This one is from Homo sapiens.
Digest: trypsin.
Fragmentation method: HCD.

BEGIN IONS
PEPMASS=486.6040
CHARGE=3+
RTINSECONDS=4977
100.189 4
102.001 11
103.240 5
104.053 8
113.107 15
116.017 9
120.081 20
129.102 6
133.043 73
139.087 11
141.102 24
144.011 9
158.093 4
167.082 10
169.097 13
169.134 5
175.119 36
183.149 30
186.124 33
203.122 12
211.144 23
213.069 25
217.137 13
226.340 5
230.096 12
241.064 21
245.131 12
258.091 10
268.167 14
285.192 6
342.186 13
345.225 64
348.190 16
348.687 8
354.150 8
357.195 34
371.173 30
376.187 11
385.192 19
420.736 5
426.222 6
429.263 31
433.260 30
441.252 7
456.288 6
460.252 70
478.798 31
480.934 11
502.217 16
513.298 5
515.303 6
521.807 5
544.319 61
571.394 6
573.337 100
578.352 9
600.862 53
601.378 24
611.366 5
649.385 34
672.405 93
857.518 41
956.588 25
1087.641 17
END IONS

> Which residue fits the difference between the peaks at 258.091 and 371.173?
The separation is 113.082, consistent with leucine or isoleucine (L/I) at residue mass 113.084.

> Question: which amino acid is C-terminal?
Arginine, i.e. R.

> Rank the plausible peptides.
C(+57.02)PLMVK(+57.02)VLDAVR - good, 90%

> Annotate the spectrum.
y1+ +R 175.12 | y3+ +AV 345.23 | y4+ +D 460.25 | y5+ +L 573.34 | y6+ +V 672.41 | y7+ +K(+57.02) 857.52 | y7++ 429.26 | y8+ +V 956.59 | y8++ 478.80 | y9+ +M 1087.64 | y9++ 544.32 | y10++ +L 600.86 | y11++ +P 649.39 | y11+++ 433.26 | b2+ +C(+57.02)P 258.09 | b3+ +L 371.17 | b4+ +M 502.22 | y1-NH3+ 158.09 | b6-NH3++ 385.19 | a1+ 133.04 | a2+ 230.10 | precursor-NH3+++ 480.93 | int PL-CO 183.15 | int PL 211.14 | int LM-CO 217.14 | int LM 245.13 | int VK(+57.02) 285.19 | int PLM 342.19 | int PLMV 441.25 | int MVK(+57.02)V 515.30 | Imm-M 104.05